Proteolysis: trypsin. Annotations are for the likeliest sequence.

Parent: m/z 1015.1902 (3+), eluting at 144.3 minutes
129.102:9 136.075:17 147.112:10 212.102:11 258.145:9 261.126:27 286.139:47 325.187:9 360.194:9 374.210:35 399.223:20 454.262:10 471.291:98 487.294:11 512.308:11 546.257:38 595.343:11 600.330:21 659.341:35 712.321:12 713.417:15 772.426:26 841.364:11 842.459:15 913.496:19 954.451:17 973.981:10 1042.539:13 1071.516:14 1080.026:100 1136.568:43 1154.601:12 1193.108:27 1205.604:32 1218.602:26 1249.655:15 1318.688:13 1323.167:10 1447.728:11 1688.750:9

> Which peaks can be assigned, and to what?
y1 +K: 147.112
y4 +PNL: 471.291
y5 +E: 600.330
y6 +I: 713.417
y7 +E: 842.459
y8 +A: 913.496
y9 +E: 1042.539
y10 +Y: 1205.604
y11 +I: 1318.688
y12 +E: 1447.728
y16++: 973.981
y18++ +PD: 1080.026
y19++ +L: 1136.568
y20++ +L: 1193.108
y21++ +I: 1249.655
y22++ +M(+15.99): 1323.167
b3 +ADV: 286.139
b4 +I: 399.223
b5 +M(+15.99): 546.257
b6 +I: 659.341
b7 +L: 772.426
y1-H2O: 129.102
y4-NH3: 454.262
y18-NH3++: 1071.516
b6-CH4SO: 595.343
a3: 258.145
int PN: 212.102
int IM(+15.99): 261.126
int PNL: 325.187
int VIM(+15.99): 360.194
int IM(+15.99)I: 374.210
int IM(+15.99)IL: 487.294
int PDENQK: 712.321
immonium Y: 136.075

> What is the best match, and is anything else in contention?
ADVIM(+15.99)ILLPDENQKEIYEAEIEPNLK
Conf.: 99%
Competing matches: none

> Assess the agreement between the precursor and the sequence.
theoretical_mz=1015.1896; error=+0.5 ppm.

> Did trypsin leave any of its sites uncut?
1 found, after K14.

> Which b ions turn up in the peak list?
b3, b4, b5, b6 and b7.